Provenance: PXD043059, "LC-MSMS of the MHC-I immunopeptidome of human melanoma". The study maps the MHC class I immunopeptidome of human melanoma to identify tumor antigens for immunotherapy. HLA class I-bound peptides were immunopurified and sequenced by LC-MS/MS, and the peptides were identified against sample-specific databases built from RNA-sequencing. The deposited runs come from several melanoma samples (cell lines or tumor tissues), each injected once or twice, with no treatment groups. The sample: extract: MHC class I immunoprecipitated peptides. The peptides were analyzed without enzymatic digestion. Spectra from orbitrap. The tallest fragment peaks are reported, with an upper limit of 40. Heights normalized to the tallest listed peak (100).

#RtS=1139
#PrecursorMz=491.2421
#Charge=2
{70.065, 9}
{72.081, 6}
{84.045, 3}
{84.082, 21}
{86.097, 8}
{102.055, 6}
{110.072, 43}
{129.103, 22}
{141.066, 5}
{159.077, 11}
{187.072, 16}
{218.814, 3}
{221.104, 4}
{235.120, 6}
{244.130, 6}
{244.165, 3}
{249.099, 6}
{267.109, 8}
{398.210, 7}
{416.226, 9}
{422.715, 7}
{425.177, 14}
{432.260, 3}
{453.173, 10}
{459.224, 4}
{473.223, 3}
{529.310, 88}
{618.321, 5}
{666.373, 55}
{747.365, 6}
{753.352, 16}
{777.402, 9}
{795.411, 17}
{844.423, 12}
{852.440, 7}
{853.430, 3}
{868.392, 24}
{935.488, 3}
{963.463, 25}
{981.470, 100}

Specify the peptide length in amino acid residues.
9 residues in total.

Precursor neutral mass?
A neutral mass of 980.470 Da follows from (m/z − 1.00728) × 2.

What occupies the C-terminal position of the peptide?
Leucine or isoleucine (L/I).

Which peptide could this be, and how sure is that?
GEEHPRGSI - secure, 99%

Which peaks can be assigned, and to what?
  981.470 parent
  529.310 y5
  666.373 y6
  110.072 imm. H
  795.411 y7
  187.072 b2
  425.177 a4
  159.077 a2
  453.173 b4
  777.402 y7-H2O
  70.065 imm. P
  86.097 imm. L/I
  267.109 int. EH
  398.210 y7++
  102.055 imm. E
  249.099 int. EH-H2O
  235.120 int. HP
  84.045 imm. E-H2O
  432.260 y4